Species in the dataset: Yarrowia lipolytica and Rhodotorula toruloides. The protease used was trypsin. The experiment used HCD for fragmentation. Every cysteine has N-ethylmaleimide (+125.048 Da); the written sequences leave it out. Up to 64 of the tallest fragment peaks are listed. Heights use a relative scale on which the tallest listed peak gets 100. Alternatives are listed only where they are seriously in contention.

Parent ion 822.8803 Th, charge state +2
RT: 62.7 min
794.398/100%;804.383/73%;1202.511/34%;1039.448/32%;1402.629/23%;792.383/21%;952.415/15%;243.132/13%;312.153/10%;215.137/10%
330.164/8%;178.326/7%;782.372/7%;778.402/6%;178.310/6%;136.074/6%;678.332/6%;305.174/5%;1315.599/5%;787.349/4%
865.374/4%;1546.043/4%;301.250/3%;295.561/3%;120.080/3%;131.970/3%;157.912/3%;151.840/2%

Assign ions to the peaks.
1202.51 → y9
1039.45 → y8
1402.63 → y11
952.42 → y7
243.13 → b2
312.15 → b3-18
215.14 → a2
330.16 → b3
136.07 → Imm-Y
1315.60 → y10
865.37 → y6

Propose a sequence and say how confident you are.
LESLYSSCEYVAR - 99%

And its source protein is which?
RHTO0S03e00496g1_1 (RHTO0S_03e00496g, A0A061AL49, Rhodotorula toruloides), residues 560 to 572 (not unique: other genes encoding it, 4).